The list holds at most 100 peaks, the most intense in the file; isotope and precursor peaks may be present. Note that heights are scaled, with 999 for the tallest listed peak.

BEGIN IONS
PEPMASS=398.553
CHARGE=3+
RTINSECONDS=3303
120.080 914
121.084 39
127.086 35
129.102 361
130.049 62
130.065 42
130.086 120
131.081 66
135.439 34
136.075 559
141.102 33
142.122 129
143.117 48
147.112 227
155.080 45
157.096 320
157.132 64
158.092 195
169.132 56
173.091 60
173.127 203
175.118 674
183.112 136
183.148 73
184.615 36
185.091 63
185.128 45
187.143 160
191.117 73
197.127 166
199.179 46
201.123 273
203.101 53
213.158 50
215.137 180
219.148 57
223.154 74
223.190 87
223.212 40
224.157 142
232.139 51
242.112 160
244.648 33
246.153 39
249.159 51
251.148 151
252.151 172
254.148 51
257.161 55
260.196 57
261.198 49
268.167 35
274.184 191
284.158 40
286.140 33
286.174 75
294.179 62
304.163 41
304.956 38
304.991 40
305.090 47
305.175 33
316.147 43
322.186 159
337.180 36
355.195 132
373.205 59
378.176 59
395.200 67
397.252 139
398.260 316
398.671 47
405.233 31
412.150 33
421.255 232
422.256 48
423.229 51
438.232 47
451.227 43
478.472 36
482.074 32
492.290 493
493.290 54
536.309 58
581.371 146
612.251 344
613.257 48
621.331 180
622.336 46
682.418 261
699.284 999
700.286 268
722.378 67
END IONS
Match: LSATVTEAFVR
Match probability: 0.99
PTMs: none
Calculated mass: 1192.6452 Da
Backbone bonds with an ion: 8 of 10
From protein: Valine--tRNA ligase (Vars1, Q9Z1Q9)
Species: Mus musculus
Order taken from the database: L1-S2, A3-T4
Ions assigned:
| m/z | ion |
|---|---|
| 120.080 | immonium F |
| 175.118 | y1 |
| 492.290 | y4 |
| 201.123 | b2 |
| 421.255 | y3 |
| 173.127 | a2 |
| 158.092 | y1-NH3 |
| 274.184 | y2 |
| 621.331 | y5 |
| 183.112 | b2-H2O |
| 355.195 | b4-H2O |
| 722.378 | y6 |
| 373.205 | b4 |
| 257.161 | y2-NH3 |
| 493.290 | y4 iso1 |
| 254.148 | b3-H2O |
| 422.256 | y3 iso1 |
| 622.336 | y5 iso1 |
| 121.084 | immonium F iso1 |

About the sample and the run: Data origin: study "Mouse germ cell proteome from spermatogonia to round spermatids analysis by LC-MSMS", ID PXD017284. The sample material stems from Mus musculus. The digestion used trypsin. Instrument: Q Exactive HF; fragmentation: HCD.